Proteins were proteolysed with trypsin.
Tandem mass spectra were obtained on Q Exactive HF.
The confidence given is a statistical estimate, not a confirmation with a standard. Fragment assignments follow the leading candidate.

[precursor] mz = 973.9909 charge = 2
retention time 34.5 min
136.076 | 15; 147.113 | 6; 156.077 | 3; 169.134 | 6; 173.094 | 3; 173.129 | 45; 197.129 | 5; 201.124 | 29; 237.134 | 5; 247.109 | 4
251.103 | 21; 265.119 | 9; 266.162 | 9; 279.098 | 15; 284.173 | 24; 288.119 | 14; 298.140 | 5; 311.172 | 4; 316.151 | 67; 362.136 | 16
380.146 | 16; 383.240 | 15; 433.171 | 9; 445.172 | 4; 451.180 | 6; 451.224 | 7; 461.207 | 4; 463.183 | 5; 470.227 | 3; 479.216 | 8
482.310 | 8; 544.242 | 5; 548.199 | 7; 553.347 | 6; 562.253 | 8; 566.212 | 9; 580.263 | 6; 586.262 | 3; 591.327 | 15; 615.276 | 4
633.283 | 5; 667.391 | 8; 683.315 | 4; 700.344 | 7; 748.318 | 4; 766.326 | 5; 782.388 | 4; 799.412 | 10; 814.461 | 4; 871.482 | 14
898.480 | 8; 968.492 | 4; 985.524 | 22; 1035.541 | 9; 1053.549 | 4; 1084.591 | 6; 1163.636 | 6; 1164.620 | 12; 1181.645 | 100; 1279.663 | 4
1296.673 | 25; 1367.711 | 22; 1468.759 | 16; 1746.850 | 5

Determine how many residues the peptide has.
Residue count: 18.

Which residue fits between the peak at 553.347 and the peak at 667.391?
A residue mass of 114.043, that of asparagine (N), matches the observed gap of 114.044.

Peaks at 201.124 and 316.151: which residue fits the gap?
Delta = 115.027; match: aspartate (D) (residue mass 115.027).

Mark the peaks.
m/z 147.113: y(1) +K
m/z 284.173: y(2) +H
m/z 383.240: y(3) +V
m/z 482.310: y(4) +V
m/z 553.347: y(5) +A
m/z 667.391: y(6) +N
m/z 814.461: y(7) +F
m/z 871.482: y(8) +G
m/z 985.524: y(9) +N
m/z 1084.591: y(10) +V
m/z 1181.645: y(11) +P
m/z 591.327: y(11)²⁺
m/z 1296.673: y(12) +D
m/z 1367.711: y(13) +A
m/z 1468.759: y(14) +T
m/z 1746.850: y(16) +DY
m/z 201.124: b(2) +TV
m/z 316.151: b(3) +D
m/z 479.216: b(4) +Y
m/z 580.263: b(5) +T
m/z 766.326: b(7) +AD
m/z 266.162: y(2)-H2O
m/z 968.492: y(9)-NH3
m/z 1164.620: y(11)-NH3
m/z 298.140: b(3)-H2O
m/z 461.207: b(4)-H2O
m/z 562.253: b(5)-H2O
m/z 748.318: b(7)-H2O
m/z 173.129: a(2)
m/z 169.134: int(PV-CO)
m/z 173.094: int(TA)
m/z 197.129: int(PV)
m/z 237.134: int(VH)
m/z 247.109: int(YT-H2O)
m/z 251.103: int(DY-CO)
m/z 265.119: int(YT)
m/z 279.098: int(DY)
m/z 288.119: int(TAD)
m/z 311.172: int(PVN)
m/z 362.136: int(DYT-H2O)
m/z 380.146: int(DYT)
m/z 136.076: immonium Y

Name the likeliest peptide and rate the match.
TVDYTADPVNGFNAVVHK
Assignment confidence: confident
Could also be: none

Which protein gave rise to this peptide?
Cuticle protein 18.6, isoform B (P83995, Locusta migratoria), residues 108 to 125; number of other genes with the same peptide: 2.

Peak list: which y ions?
y1, y2, y3, y4, y5, y6, y7, y8, y9, y10, y11, y12, y13, y14 and y16.